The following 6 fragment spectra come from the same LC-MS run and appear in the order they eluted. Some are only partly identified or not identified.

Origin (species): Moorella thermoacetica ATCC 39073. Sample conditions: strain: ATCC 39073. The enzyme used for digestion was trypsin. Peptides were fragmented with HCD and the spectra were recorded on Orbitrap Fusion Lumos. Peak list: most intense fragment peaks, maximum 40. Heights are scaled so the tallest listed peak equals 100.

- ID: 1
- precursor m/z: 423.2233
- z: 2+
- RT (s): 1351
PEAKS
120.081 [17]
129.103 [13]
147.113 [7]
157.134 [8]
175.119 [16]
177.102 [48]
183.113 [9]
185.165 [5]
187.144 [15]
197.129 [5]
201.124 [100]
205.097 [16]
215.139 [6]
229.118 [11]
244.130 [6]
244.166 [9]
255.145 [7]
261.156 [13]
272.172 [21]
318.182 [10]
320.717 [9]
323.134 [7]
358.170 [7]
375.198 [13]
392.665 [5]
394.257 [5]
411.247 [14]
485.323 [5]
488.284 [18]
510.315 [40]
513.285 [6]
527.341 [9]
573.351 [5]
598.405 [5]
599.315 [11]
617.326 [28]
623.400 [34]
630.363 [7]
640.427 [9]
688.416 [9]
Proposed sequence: DLELNNK
Chance of being right: 95%
Chemical formula: C35H60N10O14
Annotated peaks:
y1-H2O: 129.103
y1: 147.113
a2: 201.124
b2: 229.118
y2-NH3: 244.130
y2: 261.156
y3-NH3: 358.170
y3: 375.198
y4: 488.284
y5-H2O: 599.315
y5: 617.326
Looks chimeric with: GFLVRPR, charge 2, m/z 422.76; its peaks: y1 175.119, b2 205.097, y2 272.172, b3 318.182, y4 527.341, b5 573.351, y5 640.427

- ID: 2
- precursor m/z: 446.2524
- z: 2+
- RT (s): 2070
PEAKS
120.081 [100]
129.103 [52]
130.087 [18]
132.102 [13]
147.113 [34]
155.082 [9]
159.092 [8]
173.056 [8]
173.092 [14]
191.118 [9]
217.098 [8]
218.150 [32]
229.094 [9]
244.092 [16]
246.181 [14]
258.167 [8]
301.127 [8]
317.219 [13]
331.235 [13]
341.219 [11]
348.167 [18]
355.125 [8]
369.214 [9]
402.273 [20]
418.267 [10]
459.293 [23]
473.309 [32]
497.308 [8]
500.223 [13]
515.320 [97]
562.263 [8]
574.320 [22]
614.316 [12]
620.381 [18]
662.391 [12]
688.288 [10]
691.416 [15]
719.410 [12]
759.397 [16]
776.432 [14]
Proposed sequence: EAAFAGVVK
Chance of being right: 98%
Chemical formula: C41H66N10O12
Annotated peaks:
immonium F: 120.081
y1-H2O: 129.103
y1-NH3: 130.087
y1: 147.113
a2: 173.092
y2: 246.181
y4: 402.273
y5: 473.309
y6: 620.381
y7: 691.416
Looks chimeric with: GGGGFPTGLK, charge 2, m/z 445.74; its peaks: b4 229.094, y3 317.219, y4 418.267, y5 515.320, y6 662.391, y7 719.410, y8 776.432

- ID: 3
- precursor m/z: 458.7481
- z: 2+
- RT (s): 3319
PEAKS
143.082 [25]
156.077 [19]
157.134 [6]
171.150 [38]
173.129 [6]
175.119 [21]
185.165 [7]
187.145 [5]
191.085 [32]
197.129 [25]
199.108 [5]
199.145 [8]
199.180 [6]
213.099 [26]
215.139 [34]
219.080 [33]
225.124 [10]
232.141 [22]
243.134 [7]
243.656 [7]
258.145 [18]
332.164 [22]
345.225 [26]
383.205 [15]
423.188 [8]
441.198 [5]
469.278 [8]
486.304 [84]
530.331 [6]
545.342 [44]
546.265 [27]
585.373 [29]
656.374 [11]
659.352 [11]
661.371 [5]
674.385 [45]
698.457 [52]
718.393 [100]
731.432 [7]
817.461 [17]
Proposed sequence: no confident match

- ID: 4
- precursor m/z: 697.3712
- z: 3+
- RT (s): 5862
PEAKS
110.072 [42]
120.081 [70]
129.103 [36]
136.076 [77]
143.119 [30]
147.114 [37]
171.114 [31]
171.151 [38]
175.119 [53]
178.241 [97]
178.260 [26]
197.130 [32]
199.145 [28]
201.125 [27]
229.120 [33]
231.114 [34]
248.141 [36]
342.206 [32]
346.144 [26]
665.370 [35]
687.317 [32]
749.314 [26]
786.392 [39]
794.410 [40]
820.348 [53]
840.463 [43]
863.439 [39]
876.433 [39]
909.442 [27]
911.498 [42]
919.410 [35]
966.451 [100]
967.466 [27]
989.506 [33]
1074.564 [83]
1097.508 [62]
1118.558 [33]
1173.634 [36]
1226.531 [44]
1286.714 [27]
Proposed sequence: QFVDTNVLVYAHDISAGIK
Chance of being right: 90%
Chemical formula: C95H148N24O29
Annotated peaks:
immonium H: 110.072
immonium F: 120.081
y1-H2O: 129.103
immonium Y: 136.076
y1: 147.114
a2: 248.141
b6-H2O: 687.317
y8: 840.463
y9: 911.498
y10: 1074.564
y11: 1173.634
y12: 1286.714

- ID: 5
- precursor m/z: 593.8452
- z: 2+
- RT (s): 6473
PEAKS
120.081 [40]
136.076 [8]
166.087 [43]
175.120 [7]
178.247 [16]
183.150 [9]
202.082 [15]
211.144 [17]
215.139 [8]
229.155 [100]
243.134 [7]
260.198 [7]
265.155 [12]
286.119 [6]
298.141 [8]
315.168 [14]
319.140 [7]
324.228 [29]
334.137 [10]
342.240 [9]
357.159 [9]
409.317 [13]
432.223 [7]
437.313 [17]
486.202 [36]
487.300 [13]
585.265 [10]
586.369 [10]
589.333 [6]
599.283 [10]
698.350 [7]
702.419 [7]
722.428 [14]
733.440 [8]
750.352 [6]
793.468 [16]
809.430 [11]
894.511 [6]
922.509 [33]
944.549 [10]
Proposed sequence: unassigned

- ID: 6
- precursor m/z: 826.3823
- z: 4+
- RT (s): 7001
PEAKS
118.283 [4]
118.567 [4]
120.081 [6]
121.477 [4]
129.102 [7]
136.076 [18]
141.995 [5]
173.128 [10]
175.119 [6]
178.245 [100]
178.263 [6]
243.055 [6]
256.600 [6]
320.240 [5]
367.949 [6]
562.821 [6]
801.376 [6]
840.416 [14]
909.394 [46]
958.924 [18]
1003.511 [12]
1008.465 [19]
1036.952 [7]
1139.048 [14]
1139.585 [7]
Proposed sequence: no confident match